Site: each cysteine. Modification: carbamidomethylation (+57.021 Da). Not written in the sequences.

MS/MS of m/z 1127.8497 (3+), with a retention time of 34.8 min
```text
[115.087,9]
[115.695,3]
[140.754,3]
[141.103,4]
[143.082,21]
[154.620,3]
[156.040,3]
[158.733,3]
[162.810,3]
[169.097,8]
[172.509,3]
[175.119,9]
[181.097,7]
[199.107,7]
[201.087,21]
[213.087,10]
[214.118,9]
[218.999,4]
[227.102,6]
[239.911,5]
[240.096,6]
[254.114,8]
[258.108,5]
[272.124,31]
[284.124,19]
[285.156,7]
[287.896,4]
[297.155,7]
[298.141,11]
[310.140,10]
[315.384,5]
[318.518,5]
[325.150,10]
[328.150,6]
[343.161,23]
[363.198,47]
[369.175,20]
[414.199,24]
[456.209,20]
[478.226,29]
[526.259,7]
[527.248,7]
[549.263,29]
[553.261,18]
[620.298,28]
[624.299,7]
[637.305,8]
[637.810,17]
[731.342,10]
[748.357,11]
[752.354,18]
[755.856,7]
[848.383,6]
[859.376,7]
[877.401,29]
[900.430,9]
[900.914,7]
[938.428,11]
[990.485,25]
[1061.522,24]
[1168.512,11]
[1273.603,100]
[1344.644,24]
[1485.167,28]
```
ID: AAEAAPPTQEAQGETEPTEQAPDALEQAADTSR with an M+1 precursor - good
Calculated mass: 3379.5288 Da; Intensity explained: 80%; Bonds covered: 16 of 32; Protein match: Cell cycle and apoptosis regulator protein 2 (CCAR2, Q8N163); Species: Homo sapiens; Order not fixed by the main ion series: P6-E16, P17-Q20, P22-D23, T31-S32
Fragment assignments: 1273.60 y12, 363.20 y3, 272.12 b3, 478.23 y4, 549.26 y5, 877.40 y8, 620.30 y6, 990.49 y9, 414.20 b5, 1061.52 y10, 1344.64 y13, 343.16 b4, 201.09 AE internal, 143.08 b2, 369.18 EAAP internal, 456.21 PTQE internal, 284.12 APD internal, 553.26 PPTQE internal, 637.81 y12^2+ M+1, 748.36 y7, 325.15 b4-H2O, 310.14 TEP-H2O internal, 213.09 PD internal, 900.43 y17^2+, 115.09 a2, 175.12 y1, 637.31 y12^2+, 169.10 AP internal, 254.11 b3-H2O, 297.16 QAP internal, 527.25 PTQEA internal, 624.30 PPTQEA internal, 199.11 PT internal, 181.10 PT-H2O internal, 227.10 EP internal, 240.10 QE-H2O internal, 328.15 TEP internal, 258.11 QE internal, 141.10 AP-CO internal

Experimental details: Origin (species): Homo sapiens. Enzyme: trypsin. Fragmentation = HCD.